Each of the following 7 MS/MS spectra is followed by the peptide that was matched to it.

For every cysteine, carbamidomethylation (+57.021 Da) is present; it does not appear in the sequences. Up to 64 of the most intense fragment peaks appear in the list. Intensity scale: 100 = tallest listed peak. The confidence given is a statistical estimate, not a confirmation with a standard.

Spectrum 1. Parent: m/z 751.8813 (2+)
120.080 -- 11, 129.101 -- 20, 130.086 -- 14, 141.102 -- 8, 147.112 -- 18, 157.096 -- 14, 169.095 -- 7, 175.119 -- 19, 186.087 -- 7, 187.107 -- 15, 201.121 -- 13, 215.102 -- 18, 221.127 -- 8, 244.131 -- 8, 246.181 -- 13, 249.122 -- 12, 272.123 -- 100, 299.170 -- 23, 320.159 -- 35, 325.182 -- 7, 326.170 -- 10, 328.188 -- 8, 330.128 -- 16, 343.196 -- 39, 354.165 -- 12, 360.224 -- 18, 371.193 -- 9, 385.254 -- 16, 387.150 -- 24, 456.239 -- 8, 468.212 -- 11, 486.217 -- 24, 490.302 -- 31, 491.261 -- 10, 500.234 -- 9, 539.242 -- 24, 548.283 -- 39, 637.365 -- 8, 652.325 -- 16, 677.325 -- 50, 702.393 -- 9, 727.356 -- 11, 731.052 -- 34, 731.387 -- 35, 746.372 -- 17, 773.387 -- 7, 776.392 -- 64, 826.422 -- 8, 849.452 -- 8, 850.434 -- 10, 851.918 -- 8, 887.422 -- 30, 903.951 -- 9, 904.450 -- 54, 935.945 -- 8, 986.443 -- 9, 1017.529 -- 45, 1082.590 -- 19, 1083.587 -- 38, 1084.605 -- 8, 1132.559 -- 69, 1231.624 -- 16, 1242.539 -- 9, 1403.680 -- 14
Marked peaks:
147.11  y(1) +K
246.18  y(2) +V
360.22  y(3) +N
491.26  y(4) +M
548.28  y(5) +G
677.33  y(6) +E
776.39  y(7) +V
904.45  y(8) +Q
1017.53  y(9) +L
1132.56  y(10) +D
1231.62  y(11) +V
1403.68  y(13) +GD
157.10  b(2) +VG
272.12  b(3) +D
371.19  b(4) +V
486.22  b(5) +D
727.36  b(7) +LQ
826.42  b(8) +V
130.09  y(1)-NH3
343.20  y(3)-NH3
887.42  y(8)-NH3
129.10  a(2)
244.13  a(3)
187.11  internal-DV-CO
215.10  internal-DV
330.13  internal-DVD
387.15  internal-GDVD
456.24  internal-VDLQ
Leading candidate: VGDVDLQVEGMNVK (confident, 99%)
Calculated mass: 1501.7446 Da
Backbone bonds with an ion: 13 of 13

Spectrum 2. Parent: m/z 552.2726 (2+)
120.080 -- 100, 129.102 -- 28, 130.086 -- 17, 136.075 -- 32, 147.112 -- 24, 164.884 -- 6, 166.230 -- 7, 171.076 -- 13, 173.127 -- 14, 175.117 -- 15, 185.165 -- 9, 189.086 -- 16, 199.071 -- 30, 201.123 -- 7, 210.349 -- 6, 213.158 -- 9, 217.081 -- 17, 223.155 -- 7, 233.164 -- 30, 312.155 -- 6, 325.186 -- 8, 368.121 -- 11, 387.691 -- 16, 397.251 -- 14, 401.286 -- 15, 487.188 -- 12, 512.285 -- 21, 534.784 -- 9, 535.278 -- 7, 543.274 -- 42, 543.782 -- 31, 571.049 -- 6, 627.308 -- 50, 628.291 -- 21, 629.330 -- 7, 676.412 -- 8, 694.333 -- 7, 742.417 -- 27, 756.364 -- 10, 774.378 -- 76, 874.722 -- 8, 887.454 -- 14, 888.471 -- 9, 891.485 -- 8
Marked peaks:
147.11  y(1) +K
397.25  y(3) +HI
512.29  y(4) +D
627.31  y(5) +D
774.38  y(6) +F
387.69  y(6)²⁺
887.45  y(7) +L
217.08  b(2) +ES
129.10  y(1)-H2O
130.09  y(1)-NH3
756.36  y(6)-H2O
199.07  b(2)-H2O
312.16  b(3)-H2O
189.09  a(2)
173.13  internal-SL-CO
201.12  internal-SL
368.12  internal-DDH
120.08  Imm-F
Leading candidate: ESLFDDHIK (confident, 99%)
Calculated mass: 1102.5295 Da
Backbone bonds with an ion: 6 of 8

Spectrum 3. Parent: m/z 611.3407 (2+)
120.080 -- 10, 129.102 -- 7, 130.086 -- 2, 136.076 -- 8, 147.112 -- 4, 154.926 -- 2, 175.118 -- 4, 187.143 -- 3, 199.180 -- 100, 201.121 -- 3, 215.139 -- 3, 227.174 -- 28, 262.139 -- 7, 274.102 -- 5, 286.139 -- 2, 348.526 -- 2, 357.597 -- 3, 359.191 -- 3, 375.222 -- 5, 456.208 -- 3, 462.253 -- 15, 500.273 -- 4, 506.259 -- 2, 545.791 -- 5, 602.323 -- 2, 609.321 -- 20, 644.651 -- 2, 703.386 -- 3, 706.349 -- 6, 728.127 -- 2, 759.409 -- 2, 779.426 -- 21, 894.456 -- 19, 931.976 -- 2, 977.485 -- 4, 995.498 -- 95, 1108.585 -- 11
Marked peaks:
147.11  y(1) +K
262.14  y(2) +D
375.22  y(3) +L
462.25  y(4) +S
609.32  y(5) +F
779.43  y(7) +GI
894.46  y(8) +D
995.50  y(9) +T
1108.59  y(10) +I
227.17  b(2) +II
500.27  b(5) +TDG
129.10  y(1)-H2O
130.09  y(1)-NH3
977.49  y(9)-H2O
545.79  y(10)-H2O²⁺
199.18  a(2)
187.14  internal-IT-CO
201.12  internal-SL
215.14  internal-IT
274.10  internal-TDG
286.14  internal-DGI
120.08  Imm-F
Leading candidate: IITDGIFSLDK (confident, 99%)
Calculated mass: 1220.6653 Da
Backbone bonds with an ion: 10 of 10

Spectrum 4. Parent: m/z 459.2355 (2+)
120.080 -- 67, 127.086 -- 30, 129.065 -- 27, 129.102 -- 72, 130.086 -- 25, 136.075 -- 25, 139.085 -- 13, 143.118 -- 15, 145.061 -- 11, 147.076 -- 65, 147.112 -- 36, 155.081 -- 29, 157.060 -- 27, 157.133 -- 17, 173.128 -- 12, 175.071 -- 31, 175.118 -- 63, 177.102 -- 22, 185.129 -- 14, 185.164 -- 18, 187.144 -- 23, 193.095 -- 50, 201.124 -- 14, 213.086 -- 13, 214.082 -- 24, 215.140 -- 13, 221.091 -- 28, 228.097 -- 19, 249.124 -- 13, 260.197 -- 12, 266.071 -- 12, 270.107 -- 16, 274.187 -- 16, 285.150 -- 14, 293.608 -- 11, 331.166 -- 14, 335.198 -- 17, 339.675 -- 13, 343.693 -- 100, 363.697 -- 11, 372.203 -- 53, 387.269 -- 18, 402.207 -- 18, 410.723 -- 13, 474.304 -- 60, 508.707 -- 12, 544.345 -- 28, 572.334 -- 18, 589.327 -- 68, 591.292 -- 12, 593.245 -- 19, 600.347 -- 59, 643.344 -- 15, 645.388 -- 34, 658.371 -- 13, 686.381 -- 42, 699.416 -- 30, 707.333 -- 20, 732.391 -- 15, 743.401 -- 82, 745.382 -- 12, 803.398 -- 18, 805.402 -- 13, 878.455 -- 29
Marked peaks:
175.12  y(1) +R
274.19  y(2) +V
387.27  y(3) +I
474.30  y(4) +S
589.33  y(5) +D
686.38  y(6) +P
343.69  y(6)²⁺
743.40  y(7) +G
372.20  y(7)²⁺
175.07  b(2) +SS
363.70  y(7)-NH3²⁺
157.06  b(2)-H2O
214.08  b(3)-H2O
147.08  a(2)
270.11  internal-GPD
Leading candidate: SSGPDSIVR (fairly confident, 90%)
Calculated mass: 916.4614 Da
Backbone bonds with an ion: 7 of 8

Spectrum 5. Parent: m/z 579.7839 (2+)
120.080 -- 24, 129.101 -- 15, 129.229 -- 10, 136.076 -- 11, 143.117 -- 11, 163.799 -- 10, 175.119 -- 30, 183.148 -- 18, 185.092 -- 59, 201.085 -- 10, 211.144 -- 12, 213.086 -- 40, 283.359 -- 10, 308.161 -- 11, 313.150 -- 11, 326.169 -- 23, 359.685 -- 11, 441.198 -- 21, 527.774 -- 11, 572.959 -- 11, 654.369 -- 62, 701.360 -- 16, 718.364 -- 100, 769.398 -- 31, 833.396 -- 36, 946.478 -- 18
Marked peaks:
175.12  y(1) +R
718.36  y(5)
359.69  y(5)²⁺
833.40  y(6) +D
946.48  y(7) +I
213.09  b(2) +DP
326.17  b(3) +I
441.20  b(4) +D
654.37  y(5)-CH4SO
769.40  y(6)-CH4SO
308.16  b(3)-H2O
185.09  a(2)
183.15  internal-PI-CO
211.14  internal-PI
Leading candidate: DPIDPM(ox)IWR (confident, 99%)
Calculated mass: 1157.5539 Da
Backbone bonds with an ion: 4 of 8

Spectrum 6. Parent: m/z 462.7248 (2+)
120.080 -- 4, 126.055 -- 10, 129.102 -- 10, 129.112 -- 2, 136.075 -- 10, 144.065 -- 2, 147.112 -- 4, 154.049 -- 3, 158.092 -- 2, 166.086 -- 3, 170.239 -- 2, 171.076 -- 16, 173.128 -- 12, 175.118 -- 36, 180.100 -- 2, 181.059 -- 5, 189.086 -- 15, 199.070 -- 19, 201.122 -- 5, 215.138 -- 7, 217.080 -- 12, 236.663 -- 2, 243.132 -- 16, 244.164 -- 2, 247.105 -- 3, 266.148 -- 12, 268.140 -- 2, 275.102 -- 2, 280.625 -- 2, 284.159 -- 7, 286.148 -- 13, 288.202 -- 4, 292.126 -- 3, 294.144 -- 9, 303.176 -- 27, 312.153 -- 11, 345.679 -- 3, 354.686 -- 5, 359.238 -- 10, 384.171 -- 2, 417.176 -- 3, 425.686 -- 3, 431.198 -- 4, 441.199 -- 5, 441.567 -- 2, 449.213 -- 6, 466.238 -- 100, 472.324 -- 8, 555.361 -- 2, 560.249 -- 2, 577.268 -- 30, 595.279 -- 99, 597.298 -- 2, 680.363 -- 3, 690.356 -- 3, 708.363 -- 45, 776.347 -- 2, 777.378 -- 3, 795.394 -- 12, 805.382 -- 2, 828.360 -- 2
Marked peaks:
175.12  y(1) +R
303.18  y(2) +Q
466.24  y(3) +Y
595.28  y(4) +E
708.36  y(5) +L
354.69  y(5)²⁺
795.39  y(6) +S
217.08  b(2) +ES
158.09  y(1)-NH3
286.15  y(2)-NH3
449.21  y(3)-NH3
577.27  y(4)-H2O
690.36  y(5)-H2O
345.68  y(5)-H2O²⁺
777.38  y(6)-H2O
199.07  b(2)-H2O
312.15  b(3)-H2O
441.20  b(4)-H2O
189.09  a(2)
173.13  internal-SL-CO
201.12  internal-SL
215.14  internal-LE-CO
243.13  internal-LE
292.13  internal-YQ
129.11  Imm-R
136.08  Imm-Y
Leading candidate: ESLEYQR (confident, 99%)
Calculated mass: 923.4349 Da
Backbone bonds with an ion: 6 of 6

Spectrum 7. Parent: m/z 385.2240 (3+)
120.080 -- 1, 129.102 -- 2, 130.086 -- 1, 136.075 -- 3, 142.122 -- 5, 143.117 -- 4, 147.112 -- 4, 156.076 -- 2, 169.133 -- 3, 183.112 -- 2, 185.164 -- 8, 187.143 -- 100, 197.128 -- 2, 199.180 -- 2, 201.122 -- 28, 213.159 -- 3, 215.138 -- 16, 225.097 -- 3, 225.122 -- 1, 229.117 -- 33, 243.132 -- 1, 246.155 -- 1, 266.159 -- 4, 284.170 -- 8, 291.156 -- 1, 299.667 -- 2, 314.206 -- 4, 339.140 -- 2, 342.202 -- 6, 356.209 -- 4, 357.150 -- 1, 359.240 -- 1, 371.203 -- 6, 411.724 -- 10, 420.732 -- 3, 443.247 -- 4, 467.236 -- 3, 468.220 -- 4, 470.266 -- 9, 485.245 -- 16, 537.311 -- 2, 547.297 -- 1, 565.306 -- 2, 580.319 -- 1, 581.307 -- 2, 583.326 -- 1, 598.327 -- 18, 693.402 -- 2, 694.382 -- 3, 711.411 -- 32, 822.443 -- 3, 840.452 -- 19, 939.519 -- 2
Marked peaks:
147.11  y(1) +K
284.17  y(2) +H
371.20  y(3) +S
485.25  y(4) +N
598.33  y(5) +L
299.67  y(5)²⁺
711.41  y(6) +L
356.21  y(6)²⁺
840.45  y(7) +E
420.73  y(7)²⁺
939.52  y(8) +V
470.27  y(8)²⁺
215.14  b(2) +TI
314.21  b(3) +V
443.25  b(4) +E
129.10  y(1)-H2O
130.09  y(1)-NH3
266.16  y(2)-H2O
467.24  y(4)-H2O
468.22  y(4)-NH3
580.32  y(5)-H2O
581.31  y(5)-NH3
291.16  y(5)-NH3²⁺
693.40  y(6)-H2O
694.38  y(6)-NH3
822.44  y(7)-H2O
411.72  y(7)-H2O²⁺
197.13  b(2)-H2O
187.14  a(2)
185.16  internal-IV-CO
201.12  internal-VE-CO
213.16  internal-IV
225.10  internal-SH
225.12  internal-EL-H2O
229.12  internal-VE
243.13  internal-EL
339.14  internal-NSH
342.20  internal-IVE
Leading candidate: TIVELLNSHK (confident, 99%)
Calculated mass: 1152.6503 Da
Backbone bonds with an ion: 8 of 9

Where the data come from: Source organism: Caenorhabditis elegans. Experimental condition: material: embryos; treatment: heat stress (26 °C); extract: GFP-Trap immunoprecipitation. The digestion used trypsin. Measured on Orbitrap Exploris 480 (HCD).